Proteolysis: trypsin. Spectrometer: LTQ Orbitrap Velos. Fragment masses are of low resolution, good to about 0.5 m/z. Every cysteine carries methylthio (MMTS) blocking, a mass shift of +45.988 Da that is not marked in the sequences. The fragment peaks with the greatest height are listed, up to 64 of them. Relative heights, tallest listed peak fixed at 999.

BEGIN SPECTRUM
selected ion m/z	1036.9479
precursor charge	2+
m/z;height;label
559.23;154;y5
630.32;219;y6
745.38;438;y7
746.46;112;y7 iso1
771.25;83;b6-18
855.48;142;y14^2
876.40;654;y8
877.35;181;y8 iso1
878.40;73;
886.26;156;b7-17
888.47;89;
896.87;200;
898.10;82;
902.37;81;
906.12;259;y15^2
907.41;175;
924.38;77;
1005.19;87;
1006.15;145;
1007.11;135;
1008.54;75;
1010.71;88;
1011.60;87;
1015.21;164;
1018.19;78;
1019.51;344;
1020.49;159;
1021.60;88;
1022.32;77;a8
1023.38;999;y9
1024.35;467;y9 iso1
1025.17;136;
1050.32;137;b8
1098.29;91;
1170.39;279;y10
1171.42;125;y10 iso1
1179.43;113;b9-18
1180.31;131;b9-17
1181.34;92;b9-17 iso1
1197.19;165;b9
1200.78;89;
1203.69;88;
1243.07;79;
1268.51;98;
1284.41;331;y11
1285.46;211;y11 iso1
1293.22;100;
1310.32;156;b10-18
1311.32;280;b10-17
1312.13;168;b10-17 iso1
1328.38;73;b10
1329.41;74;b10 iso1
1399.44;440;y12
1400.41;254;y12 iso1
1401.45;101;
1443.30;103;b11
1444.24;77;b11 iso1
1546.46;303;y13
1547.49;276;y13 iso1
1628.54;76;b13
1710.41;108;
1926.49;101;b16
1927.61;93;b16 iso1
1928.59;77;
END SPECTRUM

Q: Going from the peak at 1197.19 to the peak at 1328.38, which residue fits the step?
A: Between the peaks lies a gap of 131.19, matching methionine (M), for which the residue mass is 131.04.

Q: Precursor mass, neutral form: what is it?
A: Subtract 1.00728 from the m/z and multiply the result by 2: 2071.881 Da.

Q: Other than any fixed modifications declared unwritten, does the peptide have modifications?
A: No reportable modification.

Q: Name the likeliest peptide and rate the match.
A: MMTYFDNFFMDANNAIK (0.99)